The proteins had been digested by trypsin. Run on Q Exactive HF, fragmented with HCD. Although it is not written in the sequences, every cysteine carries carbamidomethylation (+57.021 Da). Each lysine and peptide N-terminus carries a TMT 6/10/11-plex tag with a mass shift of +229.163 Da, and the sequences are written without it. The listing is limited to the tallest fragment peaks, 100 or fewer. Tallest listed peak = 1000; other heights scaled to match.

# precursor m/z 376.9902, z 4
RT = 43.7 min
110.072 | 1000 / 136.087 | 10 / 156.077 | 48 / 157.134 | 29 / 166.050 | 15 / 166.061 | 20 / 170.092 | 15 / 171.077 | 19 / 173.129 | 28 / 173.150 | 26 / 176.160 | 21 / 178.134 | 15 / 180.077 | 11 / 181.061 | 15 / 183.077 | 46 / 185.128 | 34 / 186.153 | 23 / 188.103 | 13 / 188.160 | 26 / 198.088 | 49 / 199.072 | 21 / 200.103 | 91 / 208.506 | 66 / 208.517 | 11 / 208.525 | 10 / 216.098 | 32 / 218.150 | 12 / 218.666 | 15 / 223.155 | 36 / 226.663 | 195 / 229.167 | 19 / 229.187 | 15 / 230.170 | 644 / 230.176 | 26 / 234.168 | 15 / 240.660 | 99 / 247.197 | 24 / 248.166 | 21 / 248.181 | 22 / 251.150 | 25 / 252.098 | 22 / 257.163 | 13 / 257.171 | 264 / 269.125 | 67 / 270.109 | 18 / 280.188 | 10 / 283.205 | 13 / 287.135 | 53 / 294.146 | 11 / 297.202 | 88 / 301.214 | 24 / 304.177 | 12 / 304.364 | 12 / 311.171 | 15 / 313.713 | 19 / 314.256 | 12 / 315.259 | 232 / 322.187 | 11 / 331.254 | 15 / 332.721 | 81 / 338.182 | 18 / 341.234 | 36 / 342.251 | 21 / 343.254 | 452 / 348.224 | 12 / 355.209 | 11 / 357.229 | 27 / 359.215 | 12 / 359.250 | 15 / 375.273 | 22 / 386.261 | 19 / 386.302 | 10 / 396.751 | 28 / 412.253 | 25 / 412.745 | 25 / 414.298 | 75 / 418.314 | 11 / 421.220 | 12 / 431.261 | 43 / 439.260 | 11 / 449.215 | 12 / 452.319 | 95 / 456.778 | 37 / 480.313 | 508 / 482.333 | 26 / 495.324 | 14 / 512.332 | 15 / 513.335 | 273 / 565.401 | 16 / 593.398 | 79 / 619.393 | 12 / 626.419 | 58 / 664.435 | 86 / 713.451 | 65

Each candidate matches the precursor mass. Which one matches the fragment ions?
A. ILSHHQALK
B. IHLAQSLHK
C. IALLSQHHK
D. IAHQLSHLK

Selected: B, IHLAQSLHK.

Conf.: secure
Peak labels:
110.072,imm H
230.170,intact tag
480.313,b2
343.254,b1
513.335,y2
257.171,y2++
315.259,a1
240.660,b2++
452.319,a2
200.103,int AQ
297.202,b3++
664.435,b4
332.721,b4++
593.398,b3
269.125,int AQS-H2O
713.451,y4
626.419,y3
287.135,int AQS
198.088,int QS-H2O
431.261,b6-H2O++
456.778,y6++
223.155,int HL-CO
185.128,int LA
216.098,int QS
157.134,int LA-CO
396.751,b5++
357.229,y4++
251.150,int HL
412.745,y5-NH3++
412.253,y5-H2O++
313.713,y3++
338.182,int SLH
565.401,a3
359.250,y1-NH3
495.324,y2-H2O
188.103,int QS-CO
257.163,y7++++
348.224,y4-H2O++
322.187,int HLA